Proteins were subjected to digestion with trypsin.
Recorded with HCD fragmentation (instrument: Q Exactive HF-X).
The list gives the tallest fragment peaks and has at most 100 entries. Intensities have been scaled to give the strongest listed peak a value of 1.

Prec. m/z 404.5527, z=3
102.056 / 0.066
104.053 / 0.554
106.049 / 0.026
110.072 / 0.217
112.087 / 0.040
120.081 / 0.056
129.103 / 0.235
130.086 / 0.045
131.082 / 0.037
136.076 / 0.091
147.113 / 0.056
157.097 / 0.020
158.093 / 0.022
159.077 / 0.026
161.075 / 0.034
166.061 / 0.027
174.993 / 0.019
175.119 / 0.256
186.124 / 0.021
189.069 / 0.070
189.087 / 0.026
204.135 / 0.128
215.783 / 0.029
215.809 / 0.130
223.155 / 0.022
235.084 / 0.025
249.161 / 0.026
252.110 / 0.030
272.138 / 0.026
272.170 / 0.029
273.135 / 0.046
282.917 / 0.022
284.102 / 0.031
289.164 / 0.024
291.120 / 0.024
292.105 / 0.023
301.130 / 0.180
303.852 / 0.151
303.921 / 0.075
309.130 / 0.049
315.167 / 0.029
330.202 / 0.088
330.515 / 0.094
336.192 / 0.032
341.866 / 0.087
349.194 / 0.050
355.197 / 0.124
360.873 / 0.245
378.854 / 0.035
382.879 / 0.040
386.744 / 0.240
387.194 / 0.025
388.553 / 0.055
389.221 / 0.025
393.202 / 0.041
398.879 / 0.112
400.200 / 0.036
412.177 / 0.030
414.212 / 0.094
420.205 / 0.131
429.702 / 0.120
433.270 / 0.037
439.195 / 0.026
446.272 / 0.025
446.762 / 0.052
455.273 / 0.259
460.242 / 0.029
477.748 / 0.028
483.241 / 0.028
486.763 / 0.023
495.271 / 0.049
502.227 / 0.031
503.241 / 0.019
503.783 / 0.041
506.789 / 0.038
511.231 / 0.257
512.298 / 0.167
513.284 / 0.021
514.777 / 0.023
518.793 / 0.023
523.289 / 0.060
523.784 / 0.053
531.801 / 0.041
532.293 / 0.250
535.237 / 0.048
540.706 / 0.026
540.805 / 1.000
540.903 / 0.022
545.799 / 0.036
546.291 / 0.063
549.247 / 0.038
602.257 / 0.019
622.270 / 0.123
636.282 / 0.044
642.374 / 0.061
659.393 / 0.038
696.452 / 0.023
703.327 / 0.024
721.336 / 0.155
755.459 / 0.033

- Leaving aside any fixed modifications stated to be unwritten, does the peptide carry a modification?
  No.

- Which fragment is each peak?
  175.119	y1
659.393	y5
330.202	y5²⁺
386.744	y6²⁺
455.273	y7²⁺
303.852	y7³⁺
512.298	y8²⁺
341.866	y8³⁺
540.805	y9²⁺
360.873	y9³⁺
189.069	b2
158.093	y1-NH3
642.374	y5-NH3
755.459	y6-NH3
446.272	y7-H2O²⁺
446.762	y7-NH3²⁺
503.783	y8-NH3²⁺
531.801	y9-H2O²⁺
532.293	y9-NH3²⁺
161.075	a2
398.879	precursor-NH3³⁺
252.110	internal NH
309.130	internal GNH
104.053	imm. M
110.072	imm. H
112.087	imm. R-NH3

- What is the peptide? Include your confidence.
  * MGNHLTNLRR (99%)
Apparently also in the isolation window: TKTEISEMNR, 3+, precursor 403.54. Ions: y2 289.164, y3 420.205, b4 460.242, y4 549.247, y5 636.282